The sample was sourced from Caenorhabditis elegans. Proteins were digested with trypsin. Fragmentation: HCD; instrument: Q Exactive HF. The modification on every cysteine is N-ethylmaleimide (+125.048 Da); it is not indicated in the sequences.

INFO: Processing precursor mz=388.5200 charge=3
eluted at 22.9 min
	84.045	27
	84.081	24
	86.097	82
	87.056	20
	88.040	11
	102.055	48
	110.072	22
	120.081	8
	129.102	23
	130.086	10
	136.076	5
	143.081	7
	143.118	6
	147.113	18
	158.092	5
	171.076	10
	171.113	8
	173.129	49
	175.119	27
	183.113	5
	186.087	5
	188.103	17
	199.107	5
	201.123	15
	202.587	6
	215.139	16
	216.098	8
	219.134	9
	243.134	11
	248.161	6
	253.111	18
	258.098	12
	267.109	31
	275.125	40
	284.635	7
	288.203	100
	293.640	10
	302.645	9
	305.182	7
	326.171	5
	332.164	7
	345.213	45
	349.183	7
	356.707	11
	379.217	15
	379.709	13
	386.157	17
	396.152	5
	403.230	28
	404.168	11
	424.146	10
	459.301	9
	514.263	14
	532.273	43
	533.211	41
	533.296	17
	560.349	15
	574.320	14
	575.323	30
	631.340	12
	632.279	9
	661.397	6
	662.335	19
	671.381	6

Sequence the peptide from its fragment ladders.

Taking the precursor at m/z 388.5200 with its charge of 3+, we get a neutral mass of 1162.538 Da.

y series | from C-terminus | start H2O + H+ (19.018):
y1 175.119: +156.101 = R
y2 288.203: +113.084 = L/I
y3 403.230: +115.027 = D
y4 532.273: +129.043 = E
y5 631.340: +99.067 = V
Last y ion to whole peptide (MH+): 532.21 = a gap (residues unknown)

Starting from a proton (1.007), the b series reads from the N-terminus:
b2 275.125: +274.118 = perhaps H + H
b3 404.168: +129.043 = E
b4 533.211: +129.043 = E
b5 632.279: +99.068 = V

From these steps alone: {274.118}EEVEDLR. L stands for leucine or isoleucine, which have the same mass.

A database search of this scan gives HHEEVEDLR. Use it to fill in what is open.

The gap of 274.118 is HH, calculated 274.118.
Whole peptide: calculated 1162.537 Da, measured 1162.538.

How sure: 99%
Identified fragments: 84.045 imm E-H2O, 86.097 imm L/I, 88.040 imm D, 102.055 imm E, 110.072 imm H, 158.092 y1-NH3, 175.119 y1, 202.587 b3^2, 267.109 b4^2, 275.125 b2, 288.203 y2, 386.157 b3-H2O, 396.152 internal HEE, 403.230 y3, 404.168 b3, 514.263 y4-H2O, 532.273 y4, 533.211 b4, 631.340 y5, 632.279 b5